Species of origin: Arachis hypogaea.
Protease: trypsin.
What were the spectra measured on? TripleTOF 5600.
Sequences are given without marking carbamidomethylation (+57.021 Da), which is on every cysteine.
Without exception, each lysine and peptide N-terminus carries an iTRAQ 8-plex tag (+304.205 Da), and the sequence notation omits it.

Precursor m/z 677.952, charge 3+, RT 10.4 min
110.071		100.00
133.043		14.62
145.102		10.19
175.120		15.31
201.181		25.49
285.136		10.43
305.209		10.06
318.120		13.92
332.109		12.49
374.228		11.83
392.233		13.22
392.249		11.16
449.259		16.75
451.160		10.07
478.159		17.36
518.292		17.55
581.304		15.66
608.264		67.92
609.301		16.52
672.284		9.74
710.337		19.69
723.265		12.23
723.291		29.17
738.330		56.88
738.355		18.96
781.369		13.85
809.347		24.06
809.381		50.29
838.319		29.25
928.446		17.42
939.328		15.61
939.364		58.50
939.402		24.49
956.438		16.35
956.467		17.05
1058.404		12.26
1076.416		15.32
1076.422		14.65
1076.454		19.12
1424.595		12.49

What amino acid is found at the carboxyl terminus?
R, arginine.

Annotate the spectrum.
| m/z | ion |
|---|---|
| 110.071 | Imm-H |
| 608.264 | y4 |
| 939.364 | y7 |
| 738.330 | b4 |
| 809.381 | b5 |
| 838.319 | y6 |
| 723.291 | y5 |
| 928.446 | a6 |
| 478.159 | y3-NH3 |
| 449.259 | b2 |
| 609.301 | b3 |
| 956.438 | b6 |
| 581.304 | a3 |
| 175.120 | y1 |
| 1076.422 | y8 |
| 133.043 | Imm-C(cam) |
| 318.120 | y2-NH3 |
| 332.109 | TDD internal |
| 1424.595 | b10 |
| 1058.404 | y8-H2O |
| 392.249 | b1 |
| 285.136 | FH internal |
| 672.284 | p-NH3+++ |

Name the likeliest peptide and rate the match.
SGCEAFHTDDLCCR
Estimated confidence: 99%

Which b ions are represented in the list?
b1, b2, b3, b4, b5, b6 and b10.

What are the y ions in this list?
y1, y4, y5, y6, y7 and y8.

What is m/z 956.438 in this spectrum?
The signal at m/z 956.438 corresponds to b6, namely the first 6 residues (SGCEAF), charge 1+.

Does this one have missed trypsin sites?
It has none.